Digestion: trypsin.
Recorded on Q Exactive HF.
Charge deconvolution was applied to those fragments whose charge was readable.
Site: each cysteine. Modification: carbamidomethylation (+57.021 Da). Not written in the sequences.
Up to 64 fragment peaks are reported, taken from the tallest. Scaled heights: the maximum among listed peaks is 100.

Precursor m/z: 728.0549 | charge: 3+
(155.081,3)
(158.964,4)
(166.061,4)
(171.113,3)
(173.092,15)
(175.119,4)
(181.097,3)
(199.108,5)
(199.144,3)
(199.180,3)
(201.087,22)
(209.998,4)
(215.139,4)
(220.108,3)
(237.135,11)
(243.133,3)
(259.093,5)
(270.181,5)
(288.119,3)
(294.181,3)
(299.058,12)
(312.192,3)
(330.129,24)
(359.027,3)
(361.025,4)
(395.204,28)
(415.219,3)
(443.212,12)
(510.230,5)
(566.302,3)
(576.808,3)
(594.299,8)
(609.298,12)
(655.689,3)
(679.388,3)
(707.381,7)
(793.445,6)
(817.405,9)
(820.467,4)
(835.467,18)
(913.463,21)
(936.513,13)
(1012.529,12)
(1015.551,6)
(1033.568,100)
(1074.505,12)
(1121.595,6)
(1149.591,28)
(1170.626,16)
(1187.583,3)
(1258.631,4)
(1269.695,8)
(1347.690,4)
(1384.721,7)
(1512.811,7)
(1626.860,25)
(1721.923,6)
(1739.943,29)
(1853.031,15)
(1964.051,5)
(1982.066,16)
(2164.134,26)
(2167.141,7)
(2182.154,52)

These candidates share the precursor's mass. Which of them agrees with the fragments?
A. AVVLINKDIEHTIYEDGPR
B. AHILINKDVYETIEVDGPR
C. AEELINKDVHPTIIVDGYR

Choice C, AEELINKDVHPTIIVDGYR. Count of matched b and y ions: 3 for A, 1 for B and 22 for C.

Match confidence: 99%
Identified fragments:
| m/z | ion |
|---|---|
| 175.12 | y1 |
| 395.20 | y3 |
| 510.23 | y4 |
| 609.30 | y5 |
| 835.47 | y7 |
| 936.51 | y8 |
| 1033.57 | y9 |
| 1170.63 | y10 |
| 1269.70 | y11 |
| 1384.72 | y12 |
| 1512.81 | y13 |
| 1626.86 | y14 |
| 1739.94 | y15 |
| 1853.03 | y16 |
| 1982.07 | y17 |
| 201.09 | b2 |
| 330.13 | b3 |
| 443.21 | b4 |
| 913.46 | b8 |
| 1012.53 | b9 |
| 1149.59 | b10 |
| 1347.69 | b12 |
| 1015.55 | y9-H2O |
| 576.81 | y10-H2O 2+ |
| 1721.92 | y15-H2O |
| 1964.05 | y17-H2O |
| 173.09 | a2 |
| 415.22 | a4 |
| 1121.60 | a10 |
| 2182.15 | precursor |
| 171.11 | PT-CO internal |
| 181.10 | PT-H2O internal |
| 199.11 | PT internal |
| 215.14 | TI internal |
| 237.14 | VH internal |
| 243.13 | EL internal |
| 259.09 | EE internal |
| 294.18 | PTI-H2O internal |
| 312.19 | PTI internal |